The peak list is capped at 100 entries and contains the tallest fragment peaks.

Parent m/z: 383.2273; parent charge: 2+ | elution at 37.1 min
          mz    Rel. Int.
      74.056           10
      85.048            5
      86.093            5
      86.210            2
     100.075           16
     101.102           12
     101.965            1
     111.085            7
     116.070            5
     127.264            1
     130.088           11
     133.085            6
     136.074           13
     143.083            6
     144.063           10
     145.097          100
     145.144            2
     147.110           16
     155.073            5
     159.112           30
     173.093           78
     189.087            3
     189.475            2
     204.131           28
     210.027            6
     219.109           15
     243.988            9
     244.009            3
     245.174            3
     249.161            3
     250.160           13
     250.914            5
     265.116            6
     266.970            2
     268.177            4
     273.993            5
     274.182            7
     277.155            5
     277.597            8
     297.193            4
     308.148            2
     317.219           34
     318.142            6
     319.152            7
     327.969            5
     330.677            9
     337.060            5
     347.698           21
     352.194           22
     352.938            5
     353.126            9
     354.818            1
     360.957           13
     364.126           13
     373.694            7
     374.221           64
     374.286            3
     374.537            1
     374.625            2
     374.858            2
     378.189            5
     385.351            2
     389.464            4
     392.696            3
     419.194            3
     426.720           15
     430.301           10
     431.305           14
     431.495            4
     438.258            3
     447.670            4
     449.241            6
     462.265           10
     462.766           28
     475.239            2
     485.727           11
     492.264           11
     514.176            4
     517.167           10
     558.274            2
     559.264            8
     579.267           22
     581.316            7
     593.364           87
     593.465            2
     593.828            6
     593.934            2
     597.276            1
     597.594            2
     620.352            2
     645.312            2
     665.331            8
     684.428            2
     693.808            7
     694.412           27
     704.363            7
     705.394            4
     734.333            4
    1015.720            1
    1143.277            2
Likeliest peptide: ATYLLGK
Conf.: 99%
Could also be: none in contention
PTMs: none; Molecular formula: C36H60N8O10; Error: -4.2 ppm; Source protein: Phosphonate ABC transporter permease (phnD2, I3R6I4)
Peak identities:
* 147.110 = y_1+
* 204.131 = y_2+
* 317.219 = y_3+
* 430.301 = y_4+
* 593.364 = y_5+
* 694.412 = y_6+
* 173.093 = b_2+
* 449.241 = b_4+
* 130.088 = y_1-NH3+
* 318.142 = b_3-H2O+
* 145.097 = a_2+
* 374.221 = prec-H2O++
* 249.161 = internal-YL-CO
* 265.116 = internal-TY
* 277.155 = internal-YL
* 136.074 = Y immonium

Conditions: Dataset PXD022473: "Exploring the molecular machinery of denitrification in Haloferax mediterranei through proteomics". Organism(s): Haloferax mediterranei ATCC 33500. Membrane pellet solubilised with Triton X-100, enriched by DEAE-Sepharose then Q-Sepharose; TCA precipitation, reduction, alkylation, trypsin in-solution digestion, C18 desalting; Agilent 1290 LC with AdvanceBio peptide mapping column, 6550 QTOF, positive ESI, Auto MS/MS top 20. Experimental condition: strain: R-4 (ATCC 33500); material: membrane fraction (detergent micelles); genotype: wild type; treatment: anaerobic with 50 mM nitrate (denitrifying); time: 6 days anaerobic incubation; medium: 20% salt water with 0.5% yeast extract; extract: Triton X-100 solubilised membrane proteins; method: reversed-phase peptide LC, positive ESI QTOF, Auto MS/MS. Proteins were proteolysed with trypsin. Fragmentation | CID.